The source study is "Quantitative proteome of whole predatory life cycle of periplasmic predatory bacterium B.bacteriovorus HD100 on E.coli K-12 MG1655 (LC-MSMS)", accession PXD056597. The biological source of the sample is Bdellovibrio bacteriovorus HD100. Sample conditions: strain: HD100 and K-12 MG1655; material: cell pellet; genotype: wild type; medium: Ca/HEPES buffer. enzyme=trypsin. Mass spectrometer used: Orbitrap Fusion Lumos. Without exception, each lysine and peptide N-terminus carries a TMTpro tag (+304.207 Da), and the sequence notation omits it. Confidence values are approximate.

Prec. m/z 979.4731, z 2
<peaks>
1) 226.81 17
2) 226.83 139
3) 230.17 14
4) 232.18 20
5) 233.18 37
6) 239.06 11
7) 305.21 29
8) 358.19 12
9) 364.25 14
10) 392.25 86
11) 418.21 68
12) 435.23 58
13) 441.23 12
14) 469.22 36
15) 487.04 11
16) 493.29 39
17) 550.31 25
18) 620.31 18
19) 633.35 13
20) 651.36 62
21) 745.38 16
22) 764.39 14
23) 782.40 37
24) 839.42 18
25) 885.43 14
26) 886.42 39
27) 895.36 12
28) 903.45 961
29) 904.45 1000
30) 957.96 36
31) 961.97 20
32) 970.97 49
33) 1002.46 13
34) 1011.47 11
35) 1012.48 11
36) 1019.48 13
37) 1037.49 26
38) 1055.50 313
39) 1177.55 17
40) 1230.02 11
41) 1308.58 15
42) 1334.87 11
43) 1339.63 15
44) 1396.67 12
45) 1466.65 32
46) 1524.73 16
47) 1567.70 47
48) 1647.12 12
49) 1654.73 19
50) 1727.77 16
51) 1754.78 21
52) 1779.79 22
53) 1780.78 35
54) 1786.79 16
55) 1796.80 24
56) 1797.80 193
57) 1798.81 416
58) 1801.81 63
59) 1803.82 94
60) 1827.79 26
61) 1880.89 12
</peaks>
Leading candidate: STGTMGTDPWGQPYR [0.99]
Modifications: only the fixed ones; Elemental formula: C79[13C]7H129N21[15N]2O27S; Precursor error: -0.4 ppm; Matched intensity: 65%; Backbone bonds with an ion: 9 of 14; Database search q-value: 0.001; Observed mass: 1956.932 Da; Order not shown by the fragments: T7-D8, P9-W10, G11-Q12, P13-R15
What each peak is: 904.45: y7 13C, 903.45: y7, 1055.50: b8, 392.25: b1, 418.21: y3-17, 651.36: b4, 435.23: y3, 970.97: precursor-17^2, 886.42: y7-17, 493.29: b2, 782.40: b5, 469.22: int(PWGQ), 305.21: tag ion, 1037.49: b8-18, 550.31: b3, 620.31: y5, 839.42: b6, 364.25: a1, 764.39: b5-18, 633.35: b4-18